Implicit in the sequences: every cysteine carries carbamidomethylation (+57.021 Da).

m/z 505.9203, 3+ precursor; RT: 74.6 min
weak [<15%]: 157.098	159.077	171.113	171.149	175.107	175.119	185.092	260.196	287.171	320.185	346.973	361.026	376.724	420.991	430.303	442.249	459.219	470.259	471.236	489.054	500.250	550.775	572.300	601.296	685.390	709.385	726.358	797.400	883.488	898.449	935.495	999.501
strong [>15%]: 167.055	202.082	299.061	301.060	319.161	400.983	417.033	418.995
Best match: SGGLTTTTAEM(ox)FKR (confident, 99%)
PTMs: oxidation on M11
Molecular formula: C63H106N18O23S
Matched intensity: 20%
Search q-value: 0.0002
Source protein: Succinyl-CoA ligase alpha subunit (sucD1, O67729)
Position in protein: 190-203
Order not shown by the fragments: S1-G3, E10-K13
Marked peaks: y(1) 175.12, y(5) 726.36, y(6) 797.40, y(7) 898.45, y(8) 999.50, y(8)++ 500.25, y(9)++ 550.78, y(10)++ 601.30, b(3) 202.08, y(8)-CH4SO 935.50

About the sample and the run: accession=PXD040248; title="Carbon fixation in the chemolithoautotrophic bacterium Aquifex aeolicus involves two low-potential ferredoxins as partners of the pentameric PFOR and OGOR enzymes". This one is from Aquifex aeolicus. Sample conditions: strain: VF5; material: cells; medium: SME mineral medium with H2/CO2 and thiosulfate; time: late exponential phase; extract: soluble fraction. The protease here was trypsin. Acquisition: HCD on Q Exactive.